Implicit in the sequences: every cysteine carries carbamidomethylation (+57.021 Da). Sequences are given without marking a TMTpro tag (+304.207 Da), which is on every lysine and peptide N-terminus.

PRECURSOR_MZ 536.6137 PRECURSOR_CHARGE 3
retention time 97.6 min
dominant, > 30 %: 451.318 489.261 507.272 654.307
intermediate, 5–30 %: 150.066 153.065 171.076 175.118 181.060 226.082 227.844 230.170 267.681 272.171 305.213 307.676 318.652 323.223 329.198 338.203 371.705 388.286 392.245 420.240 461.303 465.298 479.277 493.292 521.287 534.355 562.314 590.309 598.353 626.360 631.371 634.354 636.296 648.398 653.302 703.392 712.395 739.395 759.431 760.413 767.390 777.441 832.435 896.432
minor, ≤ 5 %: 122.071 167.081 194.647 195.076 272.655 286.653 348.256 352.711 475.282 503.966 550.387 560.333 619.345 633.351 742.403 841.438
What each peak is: 451.318 = y_1; 598.353 = y_2; 712.395 = y_3; 841.438 = y_4; 420.240 = b_1; 507.272 = b_2; 654.307 = b_3; 767.390 = b_4; 896.432 = b_5; 534.355 = y_2-CH4SO; 648.398 = y_3-CH4SO; 777.441 = y_4-CH4SO; 489.261 = b_2-H2O; 590.309 = b_3-CH4SO; 636.296 = b_3-H2O; 703.392 = b_4-CH4SO; 832.435 = b_5-CH4SO; 392.245 = a_1; 479.277 = a_2; 739.395 = a_4; 305.213 = whole tag
Candidate sequences: {"DSM[Oxidation]IENM[Oxidation]K": 0.99}
Molecular formula: C54[13C]14H116N12[15N]4O23S2
Mass error: +0.1 ppm
Share of listed intensity explained: 61%
Cleavages seen: 7 of 7
From protein: General vesicular transport factor p115 (USO1, O60763)
Species: Homo sapiens
Neutral mass: 1606.819 Da

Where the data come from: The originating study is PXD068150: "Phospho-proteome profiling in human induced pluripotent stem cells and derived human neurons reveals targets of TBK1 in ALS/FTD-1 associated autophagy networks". Organism of origin: Homo sapiens. The sample: method: TMTpro 18-plex, Orbitrap HCD MS2. Cleaved with trypsin. Dissociation method: HCD.